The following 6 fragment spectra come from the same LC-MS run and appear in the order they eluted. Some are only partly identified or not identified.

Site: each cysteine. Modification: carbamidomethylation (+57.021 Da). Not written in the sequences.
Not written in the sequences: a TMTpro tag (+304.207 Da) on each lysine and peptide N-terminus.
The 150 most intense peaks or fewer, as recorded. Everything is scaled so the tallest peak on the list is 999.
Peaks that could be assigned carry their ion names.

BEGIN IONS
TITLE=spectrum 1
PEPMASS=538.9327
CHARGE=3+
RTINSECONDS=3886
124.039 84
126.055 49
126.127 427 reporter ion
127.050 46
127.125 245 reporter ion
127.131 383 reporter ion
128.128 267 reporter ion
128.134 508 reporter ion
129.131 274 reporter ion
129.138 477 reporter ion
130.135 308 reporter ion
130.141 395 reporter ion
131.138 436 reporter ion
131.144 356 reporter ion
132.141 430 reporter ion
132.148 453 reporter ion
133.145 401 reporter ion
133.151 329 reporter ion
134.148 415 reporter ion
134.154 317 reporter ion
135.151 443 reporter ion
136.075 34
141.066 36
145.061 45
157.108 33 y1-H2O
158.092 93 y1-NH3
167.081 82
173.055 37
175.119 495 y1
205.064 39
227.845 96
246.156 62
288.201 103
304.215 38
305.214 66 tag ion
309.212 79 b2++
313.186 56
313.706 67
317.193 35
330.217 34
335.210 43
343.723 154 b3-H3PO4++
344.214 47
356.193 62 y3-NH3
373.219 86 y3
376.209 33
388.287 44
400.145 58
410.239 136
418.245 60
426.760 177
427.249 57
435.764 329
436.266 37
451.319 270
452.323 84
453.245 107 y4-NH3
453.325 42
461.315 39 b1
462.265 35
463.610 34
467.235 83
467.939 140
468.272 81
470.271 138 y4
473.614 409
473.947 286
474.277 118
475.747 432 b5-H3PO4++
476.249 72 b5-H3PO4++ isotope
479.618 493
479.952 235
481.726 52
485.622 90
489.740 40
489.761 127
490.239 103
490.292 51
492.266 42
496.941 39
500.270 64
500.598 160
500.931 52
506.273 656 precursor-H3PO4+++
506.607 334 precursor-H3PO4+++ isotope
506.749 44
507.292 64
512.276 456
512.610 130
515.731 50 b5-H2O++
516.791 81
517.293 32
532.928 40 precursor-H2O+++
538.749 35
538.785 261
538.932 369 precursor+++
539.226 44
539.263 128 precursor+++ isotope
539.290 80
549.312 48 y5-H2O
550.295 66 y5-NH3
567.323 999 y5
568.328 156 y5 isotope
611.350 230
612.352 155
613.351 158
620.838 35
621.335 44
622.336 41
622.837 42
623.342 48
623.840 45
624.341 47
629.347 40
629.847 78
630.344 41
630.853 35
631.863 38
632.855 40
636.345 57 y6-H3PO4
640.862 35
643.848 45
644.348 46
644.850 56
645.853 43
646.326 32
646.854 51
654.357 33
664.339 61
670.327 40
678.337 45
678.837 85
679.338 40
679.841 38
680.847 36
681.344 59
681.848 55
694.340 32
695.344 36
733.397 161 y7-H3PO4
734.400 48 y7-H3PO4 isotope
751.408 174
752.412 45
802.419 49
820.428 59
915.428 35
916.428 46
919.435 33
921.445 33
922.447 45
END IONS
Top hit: RRS[Phospho]PS[Phospho]PPPTR [confident, 99%]
Mass error: -0.1 ppm

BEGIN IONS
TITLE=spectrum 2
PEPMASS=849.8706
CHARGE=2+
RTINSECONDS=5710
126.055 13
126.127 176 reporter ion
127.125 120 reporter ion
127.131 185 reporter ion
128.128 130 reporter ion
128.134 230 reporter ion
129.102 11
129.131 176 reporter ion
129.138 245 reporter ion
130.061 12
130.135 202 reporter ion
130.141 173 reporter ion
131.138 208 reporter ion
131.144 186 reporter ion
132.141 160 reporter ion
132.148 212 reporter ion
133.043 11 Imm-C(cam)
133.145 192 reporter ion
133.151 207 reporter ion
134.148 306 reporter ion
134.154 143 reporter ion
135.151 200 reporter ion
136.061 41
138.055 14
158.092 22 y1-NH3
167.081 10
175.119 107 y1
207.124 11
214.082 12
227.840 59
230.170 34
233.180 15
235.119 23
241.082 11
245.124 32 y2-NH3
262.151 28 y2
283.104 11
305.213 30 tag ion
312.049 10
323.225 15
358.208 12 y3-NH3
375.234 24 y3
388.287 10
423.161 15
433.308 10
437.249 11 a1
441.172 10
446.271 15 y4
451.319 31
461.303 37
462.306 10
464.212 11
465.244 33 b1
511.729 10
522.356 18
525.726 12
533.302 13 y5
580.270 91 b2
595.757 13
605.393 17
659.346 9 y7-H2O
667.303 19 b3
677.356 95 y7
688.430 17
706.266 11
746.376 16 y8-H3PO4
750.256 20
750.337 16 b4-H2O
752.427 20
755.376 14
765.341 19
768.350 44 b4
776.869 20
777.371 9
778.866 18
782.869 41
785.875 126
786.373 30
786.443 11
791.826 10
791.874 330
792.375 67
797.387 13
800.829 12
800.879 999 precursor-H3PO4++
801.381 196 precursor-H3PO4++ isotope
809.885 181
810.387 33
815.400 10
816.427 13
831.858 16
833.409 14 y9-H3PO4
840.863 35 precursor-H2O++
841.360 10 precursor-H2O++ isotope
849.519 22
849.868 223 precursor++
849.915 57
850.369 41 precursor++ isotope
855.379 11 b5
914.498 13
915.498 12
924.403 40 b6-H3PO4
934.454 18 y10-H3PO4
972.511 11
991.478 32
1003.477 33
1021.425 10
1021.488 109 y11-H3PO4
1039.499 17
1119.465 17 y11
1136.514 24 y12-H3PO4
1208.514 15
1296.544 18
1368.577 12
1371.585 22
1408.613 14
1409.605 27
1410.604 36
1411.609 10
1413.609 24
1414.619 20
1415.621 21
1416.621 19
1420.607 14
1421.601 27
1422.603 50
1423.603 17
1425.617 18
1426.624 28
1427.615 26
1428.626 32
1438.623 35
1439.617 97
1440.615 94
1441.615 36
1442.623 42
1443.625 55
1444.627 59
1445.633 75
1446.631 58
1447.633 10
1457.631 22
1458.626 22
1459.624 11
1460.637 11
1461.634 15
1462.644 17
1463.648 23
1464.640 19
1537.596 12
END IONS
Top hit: CDSTSS[Phospho]GSSALSR [fairly confident, 95%]
Mass error: +0.8 ppm

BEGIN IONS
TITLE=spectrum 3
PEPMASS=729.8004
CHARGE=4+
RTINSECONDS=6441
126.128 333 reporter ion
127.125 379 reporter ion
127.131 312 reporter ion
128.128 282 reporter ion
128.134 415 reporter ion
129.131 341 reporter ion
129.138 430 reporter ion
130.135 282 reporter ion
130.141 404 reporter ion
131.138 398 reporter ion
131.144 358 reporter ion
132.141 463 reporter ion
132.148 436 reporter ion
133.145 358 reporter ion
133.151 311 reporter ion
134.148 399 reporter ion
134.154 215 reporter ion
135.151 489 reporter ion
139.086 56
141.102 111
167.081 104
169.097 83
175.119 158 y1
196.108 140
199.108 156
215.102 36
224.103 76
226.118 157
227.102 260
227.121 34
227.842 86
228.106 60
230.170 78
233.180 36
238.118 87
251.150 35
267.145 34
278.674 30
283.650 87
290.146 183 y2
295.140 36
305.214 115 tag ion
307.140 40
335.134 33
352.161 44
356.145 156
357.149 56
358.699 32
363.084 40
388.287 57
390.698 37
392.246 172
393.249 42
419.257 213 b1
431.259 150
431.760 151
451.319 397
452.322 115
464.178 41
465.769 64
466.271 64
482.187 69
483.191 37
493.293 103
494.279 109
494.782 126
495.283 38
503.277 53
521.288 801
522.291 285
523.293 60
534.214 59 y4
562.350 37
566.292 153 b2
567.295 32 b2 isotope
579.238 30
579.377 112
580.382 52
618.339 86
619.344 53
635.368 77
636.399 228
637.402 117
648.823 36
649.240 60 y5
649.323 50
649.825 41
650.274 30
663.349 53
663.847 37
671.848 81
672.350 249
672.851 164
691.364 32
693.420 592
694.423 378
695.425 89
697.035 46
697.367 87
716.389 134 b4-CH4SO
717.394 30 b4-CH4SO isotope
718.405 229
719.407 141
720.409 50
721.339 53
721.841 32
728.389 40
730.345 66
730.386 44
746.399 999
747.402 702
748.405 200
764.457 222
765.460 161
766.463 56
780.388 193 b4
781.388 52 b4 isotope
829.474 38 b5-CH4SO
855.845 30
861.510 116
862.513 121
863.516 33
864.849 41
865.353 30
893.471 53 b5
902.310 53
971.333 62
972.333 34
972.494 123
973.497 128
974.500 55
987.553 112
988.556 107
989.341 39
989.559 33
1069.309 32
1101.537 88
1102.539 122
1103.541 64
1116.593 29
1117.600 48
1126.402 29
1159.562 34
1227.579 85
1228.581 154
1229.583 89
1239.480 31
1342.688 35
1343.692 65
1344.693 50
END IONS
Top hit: NM[Oxidation]VDLVNTHHLHS[Phospho]SS[Phospho]DDEDDR [doubtful, 25%]; NM[Oxidation]VDLVNTHHLHS[Phospho]S[Phospho]SDDEDDR [doubtful, 25%]; NM[Oxidation]VDLVNTHHLHSS[Phospho]S[Phospho]DDEDDR [doubtful, 25%]; NM[Oxidation]VDLVNT[Phospho]HHLHS[Phospho]SSDDEDDR [doubtful, 5%]
The fragments leave the site open.

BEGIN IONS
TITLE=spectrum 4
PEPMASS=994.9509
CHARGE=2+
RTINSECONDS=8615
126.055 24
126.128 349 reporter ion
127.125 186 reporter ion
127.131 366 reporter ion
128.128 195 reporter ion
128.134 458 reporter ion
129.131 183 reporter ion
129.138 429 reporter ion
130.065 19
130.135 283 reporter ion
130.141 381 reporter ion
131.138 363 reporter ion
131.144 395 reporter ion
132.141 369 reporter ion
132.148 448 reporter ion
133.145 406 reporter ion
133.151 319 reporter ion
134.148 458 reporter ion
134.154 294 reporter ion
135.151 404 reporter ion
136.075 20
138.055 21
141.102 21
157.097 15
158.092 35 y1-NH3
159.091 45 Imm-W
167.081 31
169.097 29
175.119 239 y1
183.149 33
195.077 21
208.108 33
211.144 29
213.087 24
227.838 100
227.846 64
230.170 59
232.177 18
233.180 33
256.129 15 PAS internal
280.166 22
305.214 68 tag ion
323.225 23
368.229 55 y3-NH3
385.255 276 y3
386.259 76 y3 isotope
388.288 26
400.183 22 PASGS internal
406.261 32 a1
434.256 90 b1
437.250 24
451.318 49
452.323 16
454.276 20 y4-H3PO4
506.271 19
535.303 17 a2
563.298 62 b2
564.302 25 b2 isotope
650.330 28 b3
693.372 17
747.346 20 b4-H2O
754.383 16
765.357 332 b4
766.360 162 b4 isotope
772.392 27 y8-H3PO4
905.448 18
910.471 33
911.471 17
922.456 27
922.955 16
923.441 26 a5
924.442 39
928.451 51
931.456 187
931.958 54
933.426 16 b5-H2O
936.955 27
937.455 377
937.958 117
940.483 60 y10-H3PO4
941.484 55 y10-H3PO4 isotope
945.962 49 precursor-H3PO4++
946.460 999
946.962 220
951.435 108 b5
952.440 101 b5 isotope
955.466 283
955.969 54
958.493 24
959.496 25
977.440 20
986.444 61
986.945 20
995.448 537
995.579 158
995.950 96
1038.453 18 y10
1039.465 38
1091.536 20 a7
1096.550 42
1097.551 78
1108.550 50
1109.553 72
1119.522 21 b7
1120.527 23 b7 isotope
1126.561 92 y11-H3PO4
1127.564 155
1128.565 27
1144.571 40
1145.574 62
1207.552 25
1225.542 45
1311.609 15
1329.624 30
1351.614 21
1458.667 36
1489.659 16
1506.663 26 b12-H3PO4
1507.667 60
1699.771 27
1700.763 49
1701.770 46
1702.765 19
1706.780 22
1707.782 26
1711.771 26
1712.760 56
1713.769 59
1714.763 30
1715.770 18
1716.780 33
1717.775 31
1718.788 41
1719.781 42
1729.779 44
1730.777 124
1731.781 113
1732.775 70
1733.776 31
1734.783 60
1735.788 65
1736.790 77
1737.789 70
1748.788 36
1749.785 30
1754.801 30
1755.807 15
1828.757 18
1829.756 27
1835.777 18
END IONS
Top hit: EESDWPASGSSS[Phospho]PLR [fairly confident, 85%]
Mass error: +1.2 ppm

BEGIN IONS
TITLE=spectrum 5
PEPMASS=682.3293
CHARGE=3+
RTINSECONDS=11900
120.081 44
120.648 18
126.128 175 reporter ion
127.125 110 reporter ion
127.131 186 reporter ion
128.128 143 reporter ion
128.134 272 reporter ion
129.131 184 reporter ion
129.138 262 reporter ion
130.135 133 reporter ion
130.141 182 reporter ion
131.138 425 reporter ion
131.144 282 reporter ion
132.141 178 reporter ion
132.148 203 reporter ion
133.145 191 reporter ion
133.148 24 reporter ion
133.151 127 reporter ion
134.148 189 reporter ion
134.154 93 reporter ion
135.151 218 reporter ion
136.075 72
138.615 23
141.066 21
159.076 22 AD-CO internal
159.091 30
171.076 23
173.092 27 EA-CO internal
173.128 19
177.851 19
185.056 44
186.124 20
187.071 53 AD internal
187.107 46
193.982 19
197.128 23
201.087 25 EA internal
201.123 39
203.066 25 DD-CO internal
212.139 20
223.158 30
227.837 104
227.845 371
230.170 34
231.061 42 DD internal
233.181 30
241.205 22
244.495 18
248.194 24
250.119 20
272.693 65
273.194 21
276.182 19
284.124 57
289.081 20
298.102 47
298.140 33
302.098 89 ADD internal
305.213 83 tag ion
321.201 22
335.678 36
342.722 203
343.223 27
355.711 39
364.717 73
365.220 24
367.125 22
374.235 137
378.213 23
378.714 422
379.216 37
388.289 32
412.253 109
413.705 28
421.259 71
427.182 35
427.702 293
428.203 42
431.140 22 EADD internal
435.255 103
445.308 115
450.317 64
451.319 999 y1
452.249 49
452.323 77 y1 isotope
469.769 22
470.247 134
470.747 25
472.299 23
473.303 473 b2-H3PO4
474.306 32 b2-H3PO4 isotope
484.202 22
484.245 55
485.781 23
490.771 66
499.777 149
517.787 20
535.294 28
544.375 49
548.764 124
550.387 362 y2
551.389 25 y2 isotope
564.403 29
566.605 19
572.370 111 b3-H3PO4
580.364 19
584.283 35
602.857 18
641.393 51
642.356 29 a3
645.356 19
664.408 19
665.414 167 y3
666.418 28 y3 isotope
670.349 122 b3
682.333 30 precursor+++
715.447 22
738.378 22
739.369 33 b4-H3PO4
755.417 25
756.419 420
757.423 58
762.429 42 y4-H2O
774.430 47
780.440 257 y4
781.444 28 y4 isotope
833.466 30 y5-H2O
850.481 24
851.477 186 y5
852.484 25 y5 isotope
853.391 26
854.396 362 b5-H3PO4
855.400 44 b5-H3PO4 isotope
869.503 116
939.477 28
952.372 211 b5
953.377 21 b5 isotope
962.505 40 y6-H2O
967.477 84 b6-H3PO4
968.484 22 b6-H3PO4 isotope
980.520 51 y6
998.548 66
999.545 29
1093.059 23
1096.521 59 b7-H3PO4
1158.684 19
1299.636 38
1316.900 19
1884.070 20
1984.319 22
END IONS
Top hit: S[Phospho]VVS[Phospho]DLEADDVK [confident, 99%]
Mass error: -0.2 ppm

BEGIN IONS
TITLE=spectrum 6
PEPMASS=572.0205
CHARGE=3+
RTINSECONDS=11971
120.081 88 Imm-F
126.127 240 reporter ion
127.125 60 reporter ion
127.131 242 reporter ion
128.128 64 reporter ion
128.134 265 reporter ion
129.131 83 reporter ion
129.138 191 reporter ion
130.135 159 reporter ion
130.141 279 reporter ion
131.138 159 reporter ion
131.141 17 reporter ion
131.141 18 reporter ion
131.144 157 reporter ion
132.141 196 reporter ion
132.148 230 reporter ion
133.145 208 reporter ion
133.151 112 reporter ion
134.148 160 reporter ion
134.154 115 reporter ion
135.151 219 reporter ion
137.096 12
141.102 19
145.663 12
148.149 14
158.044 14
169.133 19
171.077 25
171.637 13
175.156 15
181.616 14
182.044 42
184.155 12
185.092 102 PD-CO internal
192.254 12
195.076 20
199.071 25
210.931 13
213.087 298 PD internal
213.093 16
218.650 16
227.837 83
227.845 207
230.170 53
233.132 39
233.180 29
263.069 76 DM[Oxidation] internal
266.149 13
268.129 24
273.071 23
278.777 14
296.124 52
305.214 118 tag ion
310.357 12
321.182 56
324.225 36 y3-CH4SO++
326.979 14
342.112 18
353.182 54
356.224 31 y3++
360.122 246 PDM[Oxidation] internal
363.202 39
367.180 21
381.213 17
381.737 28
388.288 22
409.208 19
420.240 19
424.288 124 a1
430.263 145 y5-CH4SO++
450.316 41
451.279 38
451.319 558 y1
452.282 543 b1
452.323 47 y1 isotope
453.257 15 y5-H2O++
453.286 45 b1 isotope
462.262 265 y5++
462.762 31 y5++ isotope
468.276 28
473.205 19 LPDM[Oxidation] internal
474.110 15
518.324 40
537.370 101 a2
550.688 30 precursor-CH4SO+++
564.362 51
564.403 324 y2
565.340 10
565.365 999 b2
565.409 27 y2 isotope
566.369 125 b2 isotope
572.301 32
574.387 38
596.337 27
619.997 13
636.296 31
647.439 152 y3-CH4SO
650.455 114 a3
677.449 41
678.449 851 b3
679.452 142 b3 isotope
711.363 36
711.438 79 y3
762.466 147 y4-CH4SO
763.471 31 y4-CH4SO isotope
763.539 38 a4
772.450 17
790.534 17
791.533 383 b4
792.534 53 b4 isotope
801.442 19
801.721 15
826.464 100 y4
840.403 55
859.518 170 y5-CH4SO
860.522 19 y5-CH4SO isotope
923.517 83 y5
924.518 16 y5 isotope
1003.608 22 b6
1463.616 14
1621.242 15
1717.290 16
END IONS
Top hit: FLILPDM[Oxidation]LK [confident, 99%]
Mass error: +0.0 ppm

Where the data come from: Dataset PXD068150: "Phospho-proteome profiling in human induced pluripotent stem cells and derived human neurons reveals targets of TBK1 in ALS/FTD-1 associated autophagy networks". Sample from Homo sapiens. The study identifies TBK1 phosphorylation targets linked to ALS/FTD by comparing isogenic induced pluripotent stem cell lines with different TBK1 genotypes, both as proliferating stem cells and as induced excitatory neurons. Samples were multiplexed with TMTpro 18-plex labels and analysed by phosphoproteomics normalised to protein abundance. Sample details: method: TMTpro 18-plex, Orbitrap HCD MS2. Digestion was done with trypsin. Acquired with HCD fragmentation.